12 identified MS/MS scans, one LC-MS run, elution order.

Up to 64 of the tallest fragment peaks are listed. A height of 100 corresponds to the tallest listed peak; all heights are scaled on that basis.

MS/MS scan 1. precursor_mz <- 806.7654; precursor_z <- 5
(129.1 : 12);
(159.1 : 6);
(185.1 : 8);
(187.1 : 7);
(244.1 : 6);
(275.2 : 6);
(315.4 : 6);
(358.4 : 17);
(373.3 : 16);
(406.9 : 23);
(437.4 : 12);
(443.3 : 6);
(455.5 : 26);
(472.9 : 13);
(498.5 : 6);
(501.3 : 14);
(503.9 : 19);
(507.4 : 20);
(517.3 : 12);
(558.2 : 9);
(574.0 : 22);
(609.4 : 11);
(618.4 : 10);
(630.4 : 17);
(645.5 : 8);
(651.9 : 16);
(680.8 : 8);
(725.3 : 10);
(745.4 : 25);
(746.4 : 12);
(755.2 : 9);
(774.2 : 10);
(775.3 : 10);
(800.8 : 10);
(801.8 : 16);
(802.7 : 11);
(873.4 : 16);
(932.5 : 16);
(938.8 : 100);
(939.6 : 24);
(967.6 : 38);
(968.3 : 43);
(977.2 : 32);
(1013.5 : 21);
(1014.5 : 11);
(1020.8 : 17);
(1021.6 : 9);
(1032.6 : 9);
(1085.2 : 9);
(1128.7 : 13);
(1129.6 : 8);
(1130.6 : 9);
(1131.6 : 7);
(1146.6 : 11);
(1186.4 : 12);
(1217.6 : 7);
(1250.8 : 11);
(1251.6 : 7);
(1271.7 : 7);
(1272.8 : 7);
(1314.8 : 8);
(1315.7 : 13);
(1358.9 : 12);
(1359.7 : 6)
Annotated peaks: 938.8 = y(25)+++ | 967.6 = y(26)+++ | 977.2 = y(17)++ | 745.4 = b(7) | 1013.5 = b(10)-H2O or b(29)+++ | 630.4 = b(6) | 1020.8 = y(18)++ | 373.3 = b(7)++ | 873.4 = b(8) | 501.3 = y(4) | 472.9 = b(9)++ | 1128.7 = y(20)++ | 1358.9 = y(24)++ | 746.4 = b(7) isotope | 437.4 = b(8)++ | 1186.4 = y(21)++ | 517.3 = b(5) | 129.1 = a(1) or y(1)-H2O | 1250.8 = y(22)++ | 609.4 = b(12)++ | 1085.2 = y(19)++ | 1130.6 = b(11) | 1314.8 = b(13) | 680.8 = y(18)+++ | 1217.6 = b(12) | 275.2 = y(2) | 315.4 = b(3)
Candidate sequences: {"RASSDLDQASVSPSEEDSESPSESEKTSDQDFTPEKK": "99%"}
Chemical formula: C163H257N45O74 | Intensity explained: 50% | Order not shown by the fragments: R1-S3, S4-D5, S10-V11, S14-E15, P21-T33, P34-E35

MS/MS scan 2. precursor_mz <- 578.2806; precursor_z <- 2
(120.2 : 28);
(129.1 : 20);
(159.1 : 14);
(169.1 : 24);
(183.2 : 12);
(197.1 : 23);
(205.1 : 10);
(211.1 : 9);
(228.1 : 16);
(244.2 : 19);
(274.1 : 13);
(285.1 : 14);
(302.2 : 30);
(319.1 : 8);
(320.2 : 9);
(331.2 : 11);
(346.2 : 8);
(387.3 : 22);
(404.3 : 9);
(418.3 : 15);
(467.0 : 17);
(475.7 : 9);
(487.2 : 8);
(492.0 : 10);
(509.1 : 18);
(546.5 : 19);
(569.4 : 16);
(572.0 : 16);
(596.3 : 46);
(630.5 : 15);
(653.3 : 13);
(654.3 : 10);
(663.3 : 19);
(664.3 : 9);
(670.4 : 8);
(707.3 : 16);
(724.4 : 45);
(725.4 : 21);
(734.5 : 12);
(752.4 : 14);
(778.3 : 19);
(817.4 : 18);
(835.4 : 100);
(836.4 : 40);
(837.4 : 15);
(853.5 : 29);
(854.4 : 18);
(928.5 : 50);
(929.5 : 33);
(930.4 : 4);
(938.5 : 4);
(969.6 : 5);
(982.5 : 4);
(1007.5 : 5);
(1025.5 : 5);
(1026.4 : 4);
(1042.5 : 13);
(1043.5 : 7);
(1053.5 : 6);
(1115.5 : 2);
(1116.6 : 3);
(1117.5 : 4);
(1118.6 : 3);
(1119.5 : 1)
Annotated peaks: 928.5 = y(8) | 596.3 = y(5) | 724.4 = y(6) | 929.5 = y(8) isotope | 853.5 = y(7)-H2O | 120.2 = imm F | 725.4 = y(6) isotope | 509.1 = y(4) | 228.1 = b(2) | 707.3 = y(6)-NH3 | 569.4 = precursor-H2O++ | 285.1 = b(3) | 1042.5 = y(9) | 404.3 = a(4) | 211.1 = b(2)-NH3 | 346.2 = y(3) | 1043.5 = y(9) isotope | 1025.5 = y(9)-NH3
Candidate sequences: {"LNGFQSYNGR": "99%"}
Chemical formula: C50H74N16O16 | Intensity explained: 37% | Order not shown by the fragments: N8-R10

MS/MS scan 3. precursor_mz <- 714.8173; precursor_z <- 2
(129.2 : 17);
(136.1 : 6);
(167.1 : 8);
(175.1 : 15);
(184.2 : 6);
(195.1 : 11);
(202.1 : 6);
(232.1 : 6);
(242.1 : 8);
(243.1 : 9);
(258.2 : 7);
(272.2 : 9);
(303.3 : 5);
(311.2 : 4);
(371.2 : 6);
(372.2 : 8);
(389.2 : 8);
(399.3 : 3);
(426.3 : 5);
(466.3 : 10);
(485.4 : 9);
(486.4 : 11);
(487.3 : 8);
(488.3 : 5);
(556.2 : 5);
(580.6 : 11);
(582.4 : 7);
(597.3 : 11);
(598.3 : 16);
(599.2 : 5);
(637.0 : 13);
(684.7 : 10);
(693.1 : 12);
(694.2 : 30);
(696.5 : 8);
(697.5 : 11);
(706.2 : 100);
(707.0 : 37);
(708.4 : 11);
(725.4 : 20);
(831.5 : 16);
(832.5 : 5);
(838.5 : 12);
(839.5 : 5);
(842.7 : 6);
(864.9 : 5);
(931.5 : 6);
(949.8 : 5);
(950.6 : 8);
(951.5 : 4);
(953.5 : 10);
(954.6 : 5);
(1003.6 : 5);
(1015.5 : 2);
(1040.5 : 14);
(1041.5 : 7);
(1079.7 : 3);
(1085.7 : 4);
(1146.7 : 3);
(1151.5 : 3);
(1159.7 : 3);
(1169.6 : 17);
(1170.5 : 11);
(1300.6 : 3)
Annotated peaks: 706.2 = precursor-H2O++ | 725.4 = y(5) | 1169.6 = y(9) | 175.1 = y(1) | 1040.5 = y(8) | 838.5 = y(6) | 1170.5 = y(9) isotope | 597.3 = y(4) | 708.4 = y(5)-NH3 | 466.3 = y(3) | 953.5 = y(7) | 243.1 = b(2)-NH3 | 242.1 = b(2)-H2O | 389.2 = b(3) | 372.2 = b(3)-NH3 | 1041.5 = y(8) isotope | 136.1 = imm Y | 232.1 = a(2) | 371.2 = b(3)-H2O | 303.3 = y(2) | 839.5 = y(6) isotope | 954.6 = y(7) isotope | 1300.6 = y(10) | 1151.5 = y(9)-H2O
Candidate sequences: {"QMESDIQMYQR": "99%"}
Chemical formula: C58H93N17O21S2 | Intensity explained: 47% | Order not shown by the fragments: none

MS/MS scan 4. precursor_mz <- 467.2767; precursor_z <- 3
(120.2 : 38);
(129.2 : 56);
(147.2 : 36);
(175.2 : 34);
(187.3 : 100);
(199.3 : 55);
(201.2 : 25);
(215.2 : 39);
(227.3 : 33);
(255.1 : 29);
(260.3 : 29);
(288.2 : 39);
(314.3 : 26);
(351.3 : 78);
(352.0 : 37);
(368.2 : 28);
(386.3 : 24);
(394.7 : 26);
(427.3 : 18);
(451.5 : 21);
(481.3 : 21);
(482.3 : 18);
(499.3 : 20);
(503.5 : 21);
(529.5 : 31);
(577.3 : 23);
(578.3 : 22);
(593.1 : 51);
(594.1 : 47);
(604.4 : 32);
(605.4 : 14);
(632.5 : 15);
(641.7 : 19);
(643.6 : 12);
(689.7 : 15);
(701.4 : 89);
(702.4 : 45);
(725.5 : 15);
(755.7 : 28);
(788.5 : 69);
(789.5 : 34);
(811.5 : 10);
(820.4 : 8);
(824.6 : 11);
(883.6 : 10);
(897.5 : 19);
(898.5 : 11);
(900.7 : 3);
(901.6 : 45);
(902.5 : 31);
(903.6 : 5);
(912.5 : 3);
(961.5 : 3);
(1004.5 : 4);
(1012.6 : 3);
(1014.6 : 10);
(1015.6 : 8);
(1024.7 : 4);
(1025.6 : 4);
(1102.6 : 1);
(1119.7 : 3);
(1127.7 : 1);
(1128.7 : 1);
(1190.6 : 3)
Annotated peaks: 701.4 = y(6) | 351.3 = y(6)++ | 788.5 = y(7) | 129.2 = y(1)-H2O | 901.6 = y(8) | 702.4 = y(6) isotope | 147.2 = y(1) | 789.5 = y(7) isotope | 604.4 = y(5) | 902.5 = y(8) isotope | 255.1 = b(3)-H2O | 368.2 = b(4)-H2O | 394.7 = y(7)++ | 386.3 = b(4) | 481.3 = b(5)-H2O | 451.5 = y(8)++ | 503.5 = y(4) | 499.3 = b(5) | 897.5 = b(9) | 605.4 = y(5) isotope | 643.6 = y(12)++ | 898.5 = b(9) isotope | 883.6 = y(8)-H2O | 1014.6 = y(9) | 1015.6 = y(9) isotope | 1012.6 = b(10) | 1127.7 = y(10)
Candidate sequences: {"NGTLILSPTDIKK": "99%"}
Chemical formula: C62H110N16O20 | Intensity explained: 49% | Order not shown by the fragments: G2-T3, I11-K12

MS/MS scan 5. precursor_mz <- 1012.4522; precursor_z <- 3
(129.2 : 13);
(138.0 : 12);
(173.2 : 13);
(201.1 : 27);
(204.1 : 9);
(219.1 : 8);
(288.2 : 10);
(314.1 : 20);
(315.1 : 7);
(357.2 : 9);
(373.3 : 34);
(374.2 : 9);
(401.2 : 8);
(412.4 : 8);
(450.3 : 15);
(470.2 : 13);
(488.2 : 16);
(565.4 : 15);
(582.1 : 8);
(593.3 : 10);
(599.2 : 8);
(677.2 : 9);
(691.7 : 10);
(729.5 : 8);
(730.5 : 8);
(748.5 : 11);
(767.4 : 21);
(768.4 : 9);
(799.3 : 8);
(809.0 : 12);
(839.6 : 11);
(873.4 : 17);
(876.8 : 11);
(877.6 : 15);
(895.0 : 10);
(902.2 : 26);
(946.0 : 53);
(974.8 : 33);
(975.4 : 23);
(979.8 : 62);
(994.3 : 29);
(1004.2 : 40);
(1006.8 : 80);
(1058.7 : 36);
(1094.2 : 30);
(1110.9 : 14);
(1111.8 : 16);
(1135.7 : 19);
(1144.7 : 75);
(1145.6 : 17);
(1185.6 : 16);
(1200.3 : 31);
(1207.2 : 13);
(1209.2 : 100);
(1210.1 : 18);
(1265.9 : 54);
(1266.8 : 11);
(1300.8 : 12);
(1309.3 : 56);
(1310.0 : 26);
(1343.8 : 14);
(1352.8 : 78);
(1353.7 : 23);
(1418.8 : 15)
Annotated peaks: 1209.2 = y(21)++ | 1006.8 = precursor-H2O+++ | 1352.8 = y(24)++ | 1144.7 = y(20)++ | 1309.3 = y(23)++ | 1265.9 = y(22)++ | 946.0 = y(25)+++ | 1058.7 = y(18)++ | 974.8 = y(26)+++ | 1094.2 = y(19)++ | 201.1 = b(2) | 902.2 = y(24)+++ or b(9)-H2O | 767.4 = y(6) | 314.1 = b(3)-H2O | 873.4 = y(23)+++ | 488.2 = b(5)-H2O | 1185.6 = y(10) | 450.3 = y(3) | 565.4 = y(4) | 129.2 = y(1)-H2O | 173.2 = a(2) | 809.0 = b(15)-H2O++ | 748.5 = b(7) | 593.3 = y(10)++ | 677.2 = y(17)+++ | 768.4 = y(6) isotope | 401.2 = b(4)-H2O
Candidate sequences: {"LSMSSLETASLRDENSESESDSDDRFK": "90%"}
Chemical formula: C121H195N35O54S | Intensity explained: 59% | Order not shown by the fragments: L11-E17, S18-D21, S22-D23, R25-K27

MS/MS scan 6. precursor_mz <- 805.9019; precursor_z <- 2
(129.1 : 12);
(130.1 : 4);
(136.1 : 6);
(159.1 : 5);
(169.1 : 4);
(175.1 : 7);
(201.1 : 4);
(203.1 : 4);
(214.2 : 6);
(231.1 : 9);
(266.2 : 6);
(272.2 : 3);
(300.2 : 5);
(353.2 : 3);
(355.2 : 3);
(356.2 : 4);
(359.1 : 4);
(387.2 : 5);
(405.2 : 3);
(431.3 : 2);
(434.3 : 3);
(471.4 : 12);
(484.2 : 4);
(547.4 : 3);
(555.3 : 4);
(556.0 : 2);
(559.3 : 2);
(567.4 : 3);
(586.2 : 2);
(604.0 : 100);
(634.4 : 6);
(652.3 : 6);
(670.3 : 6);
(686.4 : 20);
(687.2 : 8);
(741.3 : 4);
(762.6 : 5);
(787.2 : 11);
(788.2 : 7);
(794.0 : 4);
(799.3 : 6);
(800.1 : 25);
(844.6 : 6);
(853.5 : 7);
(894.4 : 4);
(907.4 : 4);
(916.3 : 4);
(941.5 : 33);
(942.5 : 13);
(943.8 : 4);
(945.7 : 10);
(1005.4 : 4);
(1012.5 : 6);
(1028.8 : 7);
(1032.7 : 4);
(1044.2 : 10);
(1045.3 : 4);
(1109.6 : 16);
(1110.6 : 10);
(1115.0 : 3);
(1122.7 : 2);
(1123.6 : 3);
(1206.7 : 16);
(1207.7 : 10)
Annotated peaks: 604.0 = y(12)++ | 941.5 = y(9) | 1109.6 = y(11) | 1206.7 = y(12) | 942.5 = y(9) isotope | 471.4 = y(9)++ | 1207.7 = y(12) isotope | 1110.6 = y(11) isotope | 231.1 = b(2) | 175.1 = y(1) | 670.3 = b(7) | 634.4 = y(6) | 1012.5 = y(10) | 652.3 = b(7)-H2O | 844.6 = y(8) | 300.2 = b(3)-H2O | 387.2 = b(4)-H2O | 203.1 = a(2) | 359.1 = y(3)-H2O | 484.2 = b(5)-H2O | 555.3 = y(11)++ | 272.2 = y(2)-H2O | 434.3 = y(4) | 547.4 = y(5) | 405.2 = b(4)
Candidate sequences: {"TESSPPAPPISLGSDR": "99%"}
Chemical formula: C68H111N19O26 | Intensity explained: 56% | Order not shown by the fragments: T1-E2, P9-I10, G13-D15

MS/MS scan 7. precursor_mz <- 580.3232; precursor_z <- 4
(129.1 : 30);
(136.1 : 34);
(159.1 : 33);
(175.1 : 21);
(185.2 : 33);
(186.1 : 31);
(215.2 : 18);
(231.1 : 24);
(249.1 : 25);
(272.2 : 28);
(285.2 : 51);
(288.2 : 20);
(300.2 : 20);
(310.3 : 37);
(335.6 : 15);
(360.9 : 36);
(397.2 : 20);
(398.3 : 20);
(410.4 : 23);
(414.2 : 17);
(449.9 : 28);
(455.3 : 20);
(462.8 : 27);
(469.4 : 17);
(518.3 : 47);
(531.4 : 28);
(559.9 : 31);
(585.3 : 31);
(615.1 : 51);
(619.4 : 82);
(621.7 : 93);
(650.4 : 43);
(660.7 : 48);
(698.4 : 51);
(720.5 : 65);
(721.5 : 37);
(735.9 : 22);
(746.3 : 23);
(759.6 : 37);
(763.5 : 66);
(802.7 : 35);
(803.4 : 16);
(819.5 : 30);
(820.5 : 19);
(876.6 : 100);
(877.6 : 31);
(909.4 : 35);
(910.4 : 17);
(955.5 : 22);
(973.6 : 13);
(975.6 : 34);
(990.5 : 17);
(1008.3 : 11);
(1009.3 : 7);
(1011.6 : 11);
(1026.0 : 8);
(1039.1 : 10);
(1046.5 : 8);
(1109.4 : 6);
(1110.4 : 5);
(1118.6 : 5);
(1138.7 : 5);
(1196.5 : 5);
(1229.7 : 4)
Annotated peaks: 619.4 = y(5) | 720.5 = y(6) | 310.3 = y(5)++ | 721.5 = y(6) isotope | 360.9 = y(6)++ | 559.9 = y(10)++ | 819.5 = y(7) | 272.2 = y(2) | 531.4 = y(9)++ | 410.4 = y(7)++ or y(11)-H2O+++ | 955.5 = b(18)++ or b(9)-H2O | 175.1 = y(1) | 300.2 = b(5)++ | 820.5 = y(7) isotope | 215.2 = a(2) | 973.6 = b(9) | 1118.6 = y(10)
Candidate sequences: {"ELVKELSSSVQGELVTPLHPR": "99%"}
Chemical formula: C102H172N28O33 | Intensity explained: 28% | Order not shown by the fragments: E1-E5, L6-S9, V10-Q11, E13-L14, P17-H19

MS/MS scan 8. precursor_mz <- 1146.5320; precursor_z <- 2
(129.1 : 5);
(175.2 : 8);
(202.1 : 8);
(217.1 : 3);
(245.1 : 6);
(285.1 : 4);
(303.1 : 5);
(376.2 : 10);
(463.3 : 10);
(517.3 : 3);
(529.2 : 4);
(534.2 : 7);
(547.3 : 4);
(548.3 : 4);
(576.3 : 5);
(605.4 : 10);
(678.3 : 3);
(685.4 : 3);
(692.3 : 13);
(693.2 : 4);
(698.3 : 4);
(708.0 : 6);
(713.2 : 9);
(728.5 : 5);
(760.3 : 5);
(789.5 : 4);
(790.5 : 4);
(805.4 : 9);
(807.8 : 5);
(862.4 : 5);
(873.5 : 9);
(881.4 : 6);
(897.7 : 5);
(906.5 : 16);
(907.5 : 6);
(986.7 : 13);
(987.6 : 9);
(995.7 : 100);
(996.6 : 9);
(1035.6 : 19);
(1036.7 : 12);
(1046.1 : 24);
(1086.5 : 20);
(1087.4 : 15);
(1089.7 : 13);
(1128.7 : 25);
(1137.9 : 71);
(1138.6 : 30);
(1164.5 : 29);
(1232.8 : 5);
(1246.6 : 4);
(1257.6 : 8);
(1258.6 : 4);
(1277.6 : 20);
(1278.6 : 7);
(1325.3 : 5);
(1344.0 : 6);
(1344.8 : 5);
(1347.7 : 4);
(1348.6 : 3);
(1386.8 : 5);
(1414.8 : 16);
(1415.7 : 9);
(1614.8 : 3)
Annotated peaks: 995.7 = y(18)++ | 1137.9 = precursor-H2O++ | 1164.5 = y(11) | 1128.7 = b(10) | 1046.1 = y(19)++ | 1277.6 = y(12) | 1035.6 = y(10) | 1414.8 = y(13) | 906.5 = y(9) | 986.7 = y(18)-H2O++ | 692.3 = y(7) | 1089.7 = y(20)++ | 1036.7 = y(10) isotope | 463.3 = y(4) | 376.2 = y(3) | 605.4 = y(6) | 873.5 = y(16)++ | 1415.7 = y(13) isotope | 805.4 = y(8) | 175.2 = y(1) | 1257.6 = b(11) | 202.1 = b(2) | 1278.6 = y(12) isotope | 534.2 = y(5) | 708.0 = y(13)++ | 907.5 = y(9) isotope | 303.1 = b(3) | 1386.8 = b(12) | 1258.6 = b(11) isotope | 285.1 = b(3)-H2O | 529.2 = b(5)-H2O | 693.2 = y(7) isotope | 547.3 = b(5) | 1614.8 = y(15) | 517.3 = y(5)-NH3 | 678.3 = b(6)
Candidate sequences: {"NSTPFMAEHLEETLSAASSNR": "99%"}
Chemical formula: C95H150N28O36S | Intensity explained: 73% | Order not shown by the fragments: P4-F5, A7-E8, S19-N20

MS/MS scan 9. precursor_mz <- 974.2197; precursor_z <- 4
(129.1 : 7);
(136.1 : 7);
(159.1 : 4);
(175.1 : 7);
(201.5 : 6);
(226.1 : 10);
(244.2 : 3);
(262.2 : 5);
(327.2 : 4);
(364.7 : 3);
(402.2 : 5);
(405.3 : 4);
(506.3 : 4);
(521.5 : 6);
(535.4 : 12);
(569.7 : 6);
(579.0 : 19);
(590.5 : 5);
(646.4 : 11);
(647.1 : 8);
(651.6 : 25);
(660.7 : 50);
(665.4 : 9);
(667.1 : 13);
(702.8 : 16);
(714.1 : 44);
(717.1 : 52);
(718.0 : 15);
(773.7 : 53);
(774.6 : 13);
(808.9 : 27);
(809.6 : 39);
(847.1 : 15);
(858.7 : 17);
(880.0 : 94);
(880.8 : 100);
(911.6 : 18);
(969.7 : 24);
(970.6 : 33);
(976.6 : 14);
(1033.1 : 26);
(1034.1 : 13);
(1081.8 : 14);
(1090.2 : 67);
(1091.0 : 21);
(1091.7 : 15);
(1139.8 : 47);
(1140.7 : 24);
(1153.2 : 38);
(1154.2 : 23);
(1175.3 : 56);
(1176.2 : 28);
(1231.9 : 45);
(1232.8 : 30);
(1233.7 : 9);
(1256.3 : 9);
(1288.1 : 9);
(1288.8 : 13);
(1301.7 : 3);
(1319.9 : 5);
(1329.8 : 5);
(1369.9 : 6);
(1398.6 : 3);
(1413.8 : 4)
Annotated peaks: 1090.2 = y(19)++ | 1175.3 = y(21)++ | 773.7 = b(13)++ | 717.1 = b(12)++ | 660.7 = b(11)++ | 1139.8 = y(20)++ | 1231.9 = y(22)++ | 1153.2 = y(30)+++ | 808.9 = b(14)++ | 1033.1 = y(18)++ | 969.7 = precursor-H2O++++ | 579.0 = b(10)++ | 911.6 = y(16)++ | 858.7 = b(15)++ | 847.1 = y(15)++ | 667.1 = y(11)++ | 535.4 = b(9)++ or b(5) | 1288.1 = y(23)++ | 136.1 = imm Y | 175.1 = y(1) | 1369.9 = y(24)++ | 1319.9 = b(11) | 402.2 = y(3) | 159.1 = imm W | 1301.7 = b(11)-H2O | 364.7 = y(6)++
Candidate sequences: {"[Gln->pyro-Glu]-QTPQPLRHQSYILAVNDQETGSDTTCWLPNDARR": "90%"}
Chemical formula: C166H257N51O56S | Intensity explained: 48% | Order not shown by the fragments: Q1-Q4, P5-S10, D17-Q18, T20-D23, T24-L28, P29-D31, A32-R33

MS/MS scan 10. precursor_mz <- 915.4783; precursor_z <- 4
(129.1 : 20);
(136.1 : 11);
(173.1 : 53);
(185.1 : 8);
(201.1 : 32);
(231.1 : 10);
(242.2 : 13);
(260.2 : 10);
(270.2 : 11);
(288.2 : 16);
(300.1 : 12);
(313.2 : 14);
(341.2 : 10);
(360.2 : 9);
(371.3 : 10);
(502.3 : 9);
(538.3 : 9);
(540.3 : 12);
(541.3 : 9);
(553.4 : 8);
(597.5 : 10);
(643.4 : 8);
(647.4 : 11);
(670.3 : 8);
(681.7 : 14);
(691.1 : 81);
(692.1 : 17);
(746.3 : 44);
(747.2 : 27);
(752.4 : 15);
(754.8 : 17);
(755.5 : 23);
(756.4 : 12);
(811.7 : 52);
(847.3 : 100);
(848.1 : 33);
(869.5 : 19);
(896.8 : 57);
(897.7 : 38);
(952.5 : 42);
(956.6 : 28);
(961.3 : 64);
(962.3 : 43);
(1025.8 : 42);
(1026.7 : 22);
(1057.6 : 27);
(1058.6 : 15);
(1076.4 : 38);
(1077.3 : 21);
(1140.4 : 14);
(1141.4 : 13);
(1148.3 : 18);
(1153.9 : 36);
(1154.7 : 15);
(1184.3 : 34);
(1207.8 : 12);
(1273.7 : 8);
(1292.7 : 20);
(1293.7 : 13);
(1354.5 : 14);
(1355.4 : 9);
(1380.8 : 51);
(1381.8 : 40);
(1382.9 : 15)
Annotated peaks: 847.3 = y(15)++ | 691.1 = y(12)++ | 961.3 = y(17)++ | 896.8 = y(16)++ | 173.1 = a(2) | 811.7 = y(14)++ | 1380.8 = y(12) | 952.5 = b(9) | 1025.8 = y(18)++ | 1381.8 = y(12) isotope | 1076.4 = y(19)++ or b(21)++ | 1153.9 = y(32)+++ | 1184.3 = y(21)++ | 201.1 = b(2) | 956.6 = y(8) | 1057.6 = y(9) | 1292.7 = b(13) | 129.1 = y(1)-H2O | 288.2 = b(3) | 1058.6 = y(9) isotope | 1354.5 = y(25)++ | 1140.4 = b(22)++ or y(20)++ | 1293.7 = b(13) isotope | 242.2 = y(2)-H2O | 270.2 = b(3)-H2O | 136.1 = imm Y | 260.2 = y(2) | 371.3 = y(3)-NH3 | 597.5 = b(12)++ | 538.3 = b(5)
Candidate sequences: {"SISYSSQKAPSGVSETEEVALQPLLTPKDEVQLK": "99%"}
Chemical formula: C160H264N40O57 | Intensity explained: 63% | Order not shown by the fragments: S1-I2, Y4-S5, S6-A9, P10-G12, S14-T16, L21-Q22, P23-L25, P27-Q32, L33-K34

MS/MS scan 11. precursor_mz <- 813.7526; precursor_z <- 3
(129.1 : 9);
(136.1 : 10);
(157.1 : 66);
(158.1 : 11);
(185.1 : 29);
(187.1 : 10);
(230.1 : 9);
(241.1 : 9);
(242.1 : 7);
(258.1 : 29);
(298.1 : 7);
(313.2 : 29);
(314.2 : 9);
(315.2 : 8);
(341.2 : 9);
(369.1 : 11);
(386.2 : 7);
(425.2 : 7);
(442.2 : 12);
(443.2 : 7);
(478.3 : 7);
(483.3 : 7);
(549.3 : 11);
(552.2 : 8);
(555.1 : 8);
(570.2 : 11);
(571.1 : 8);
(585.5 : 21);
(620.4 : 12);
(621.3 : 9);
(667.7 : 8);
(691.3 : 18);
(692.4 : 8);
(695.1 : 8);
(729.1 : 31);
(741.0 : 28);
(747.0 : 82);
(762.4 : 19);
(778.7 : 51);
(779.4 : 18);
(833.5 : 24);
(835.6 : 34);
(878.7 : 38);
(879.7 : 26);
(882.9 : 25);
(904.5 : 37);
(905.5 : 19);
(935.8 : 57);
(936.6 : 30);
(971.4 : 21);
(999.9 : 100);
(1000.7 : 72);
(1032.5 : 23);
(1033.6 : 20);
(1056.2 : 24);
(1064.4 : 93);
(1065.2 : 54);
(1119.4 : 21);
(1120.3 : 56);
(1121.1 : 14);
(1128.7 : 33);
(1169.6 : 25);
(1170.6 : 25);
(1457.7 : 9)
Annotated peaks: 999.9 = y(21)++ | 1064.4 = y(22)++ | 157.1 = y(1)-H2O or a(2) | 935.8 = y(19)++ | 778.7 = y(16)++ | 878.7 = y(18)++ | 904.5 = y(10) | 729.1 = y(15)++ | 185.1 = b(2) | 313.2 = b(3) | 1169.6 = y(12) | 833.5 = y(9) | 1032.5 = y(11) | 971.4 = y(20)++ | 585.5 = y(12)++ | 905.5 = y(10) isotope | 762.4 = y(8) | 691.3 = y(7) | 620.4 = y(6) | 442.2 = b(4) | 570.2 = b(6) | 549.3 = y(5) | 552.2 = b(6)-H2O | 692.4 = y(7) isotope | 478.3 = y(4) | 386.2 = b(8)++ | 425.2 = b(4)-NH3
Candidate sequences: {"AIQEGANSIVSSLHQAAAAAACLSR": "99%"}
Chemical formula: C101H171N33O35S | Intensity explained: 51% | Order not shown by the fragments: A1-I2, S11-L13, C22-R25

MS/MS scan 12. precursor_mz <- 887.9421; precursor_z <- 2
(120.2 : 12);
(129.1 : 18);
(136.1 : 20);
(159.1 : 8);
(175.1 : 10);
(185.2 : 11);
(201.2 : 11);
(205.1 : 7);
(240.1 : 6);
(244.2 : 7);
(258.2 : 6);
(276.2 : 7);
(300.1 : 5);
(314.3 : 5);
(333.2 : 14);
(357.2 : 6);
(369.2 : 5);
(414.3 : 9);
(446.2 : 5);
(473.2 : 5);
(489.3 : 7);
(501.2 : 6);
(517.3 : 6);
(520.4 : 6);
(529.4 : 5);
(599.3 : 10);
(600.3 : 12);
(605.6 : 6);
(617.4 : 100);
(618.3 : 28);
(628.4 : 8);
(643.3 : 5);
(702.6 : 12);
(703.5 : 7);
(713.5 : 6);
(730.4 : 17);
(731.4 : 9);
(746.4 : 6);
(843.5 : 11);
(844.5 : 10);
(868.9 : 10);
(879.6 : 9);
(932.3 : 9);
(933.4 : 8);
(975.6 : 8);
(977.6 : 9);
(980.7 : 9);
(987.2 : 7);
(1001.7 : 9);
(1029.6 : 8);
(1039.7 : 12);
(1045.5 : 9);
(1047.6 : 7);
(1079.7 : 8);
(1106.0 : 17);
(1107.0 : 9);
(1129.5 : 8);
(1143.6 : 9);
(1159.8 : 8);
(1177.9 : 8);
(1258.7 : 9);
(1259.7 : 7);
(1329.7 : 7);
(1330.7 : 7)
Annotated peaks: 617.4 = y(6) | 618.3 = y(6) isotope | 129.1 = y(1)-H2O | 730.4 = y(7) | 333.2 = b(3) | 120.2 = imm F | 600.3 = y(6)-NH3 | 843.5 = y(8) | 599.3 = y(6)-H2O | 1045.5 = b(10) | 932.3 = b(9) | 731.4 = y(7) isotope | 1258.7 = y(12) | 1143.6 = y(11) | 159.1 = imm W | 1029.6 = y(9) | 1330.7 = y(13) isotope | 1259.7 = y(12) isotope | 1329.7 = y(13) | 489.3 = a(5) | 205.1 = b(2) | 517.3 = b(5) | 746.4 = b(8) | 520.4 = y(5) | 446.2 = b(4)
Candidate sequences: {"GFQLADGGWLIPSNDGK": "99%"}
Chemical formula: C80H119N21O25 | Intensity explained: 51% | Order not shown by the fragments: G1-F2, S13-K17

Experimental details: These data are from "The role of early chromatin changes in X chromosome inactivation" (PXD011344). Source species: Mus musculus. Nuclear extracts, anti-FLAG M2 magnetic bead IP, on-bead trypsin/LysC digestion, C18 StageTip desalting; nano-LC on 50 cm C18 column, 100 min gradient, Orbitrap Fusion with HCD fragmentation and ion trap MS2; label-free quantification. Sample details: strain: TX1072 female embryonic stem cell line or derived clone; material: embryonic stem cell nuclear extract; extract: anti-FLAG immunoprecipitation, on-bead digest. The protein sample was treated with trypsin for digestion. The peptide ions were fragmented by HCD; the mass spectrometer was Orbitrap Fusion. The fragment scans are low resolution (about ±0.5 m/z).